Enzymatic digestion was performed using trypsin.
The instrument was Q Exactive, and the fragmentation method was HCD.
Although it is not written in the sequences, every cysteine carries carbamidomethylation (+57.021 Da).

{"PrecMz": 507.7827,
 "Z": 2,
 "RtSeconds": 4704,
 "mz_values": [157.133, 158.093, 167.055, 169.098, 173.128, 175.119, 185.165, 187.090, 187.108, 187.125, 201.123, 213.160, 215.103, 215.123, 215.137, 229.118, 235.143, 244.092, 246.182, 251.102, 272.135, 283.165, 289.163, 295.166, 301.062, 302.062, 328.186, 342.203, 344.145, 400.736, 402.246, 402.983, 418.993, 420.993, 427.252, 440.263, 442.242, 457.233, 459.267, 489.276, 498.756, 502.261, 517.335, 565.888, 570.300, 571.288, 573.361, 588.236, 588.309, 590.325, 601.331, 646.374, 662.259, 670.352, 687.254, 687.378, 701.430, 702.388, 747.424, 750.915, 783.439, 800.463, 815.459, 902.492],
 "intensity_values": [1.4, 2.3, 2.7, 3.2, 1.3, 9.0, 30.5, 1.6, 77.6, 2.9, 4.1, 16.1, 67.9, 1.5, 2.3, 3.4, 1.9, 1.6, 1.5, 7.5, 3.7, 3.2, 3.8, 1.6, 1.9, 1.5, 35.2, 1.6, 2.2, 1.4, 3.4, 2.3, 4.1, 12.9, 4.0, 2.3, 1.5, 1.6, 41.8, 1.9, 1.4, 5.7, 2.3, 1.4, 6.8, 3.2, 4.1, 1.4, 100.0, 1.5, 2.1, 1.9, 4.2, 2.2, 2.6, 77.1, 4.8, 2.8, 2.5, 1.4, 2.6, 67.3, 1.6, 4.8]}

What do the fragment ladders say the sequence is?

The neutral mass calculated from the precursor m/z 507.7827 and charge 2+ is 1013.551 Da.

y series, read from the C-terminus, beginning at water plus a proton (19.018):
y1 175.119: +156.101 = R
y2 289.163: +114.044 = N
y3 402.246: +113.083 = L/I
y4 459.267: +57.021 = G
y5 588.309: +129.042 = E
y6 687.378: +99.069 = V
y7 800.463: +113.085 = L/I
Delta (MH+ - last y): 214.10 = a mass that would fit D + V

Series: b; read from: N-terminus; start: a proton (1.007):
b2 215.103: +214.096 = a mass that would fit D + V
b3 328.186: +113.083 = L/I
b4 427.252: +99.066 = V

Putting the steps together: <gap 214.096>LVEGLNR. This is not a full sequence. L stands for leucine or isoleucine, which have the same mass.

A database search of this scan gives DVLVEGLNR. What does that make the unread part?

214.096 = DV (calculated 214.095)
The peptide's calculated mass is 1013.551 Da.

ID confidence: secure, 99%
Peak assignments:
y1-NH3 158.09
y1 175.12
internal VL-CO 185.17
a2 187.11
internal VE-CO 201.12
internal VL 213.16
b2 215.10
internal VE 229.12
y2-NH3 272.14
y2 289.16
b3 328.19
internal LVE 342.20
y7++ 400.74
y3 402.25
b4 427.25
y4-NH3 442.24
y4 459.27
y5-H2O 570.30
y5-NH3 571.29
y5 588.31
y6-NH3 670.35
y6 687.38
y7-NH3 783.44
y7 800.46